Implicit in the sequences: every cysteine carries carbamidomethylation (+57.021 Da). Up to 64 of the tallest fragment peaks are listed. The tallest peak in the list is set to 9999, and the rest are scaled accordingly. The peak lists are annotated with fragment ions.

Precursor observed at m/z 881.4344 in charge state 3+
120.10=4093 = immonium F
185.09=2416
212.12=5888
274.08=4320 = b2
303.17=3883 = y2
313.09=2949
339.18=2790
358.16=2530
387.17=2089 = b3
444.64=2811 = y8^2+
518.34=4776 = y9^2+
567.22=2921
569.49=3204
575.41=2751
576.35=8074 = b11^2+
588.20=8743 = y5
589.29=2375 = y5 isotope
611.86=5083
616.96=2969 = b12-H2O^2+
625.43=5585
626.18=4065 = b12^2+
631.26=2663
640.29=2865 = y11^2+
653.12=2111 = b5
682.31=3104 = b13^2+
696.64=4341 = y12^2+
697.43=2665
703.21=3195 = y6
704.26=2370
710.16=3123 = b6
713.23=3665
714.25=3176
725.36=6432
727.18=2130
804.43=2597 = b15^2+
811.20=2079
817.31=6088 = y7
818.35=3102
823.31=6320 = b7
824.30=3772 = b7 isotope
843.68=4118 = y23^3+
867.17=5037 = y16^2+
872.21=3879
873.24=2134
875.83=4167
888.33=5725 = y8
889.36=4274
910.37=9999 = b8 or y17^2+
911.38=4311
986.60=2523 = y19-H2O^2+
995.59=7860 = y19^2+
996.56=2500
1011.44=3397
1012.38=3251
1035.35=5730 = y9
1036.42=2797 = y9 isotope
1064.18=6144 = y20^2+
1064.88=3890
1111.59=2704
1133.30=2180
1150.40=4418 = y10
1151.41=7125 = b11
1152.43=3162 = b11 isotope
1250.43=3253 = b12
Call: LCLEHGISPSGVLEDFANDGLDRK (confidence 99%)
Modifications: only the fixed ones; Matched intensity: 60%; Bonds covered: 18 of 23; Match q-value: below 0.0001; Neutral mass: 2641.281 Da

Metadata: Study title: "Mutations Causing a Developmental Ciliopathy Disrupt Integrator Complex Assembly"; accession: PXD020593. The study covers Drosophila melanogaster and Homo sapiens. The enzyme used for digestion was trypsin. Recorded on Orbitrap Fusion. Fragment masses are of low resolution, good to about 0.5 m/z.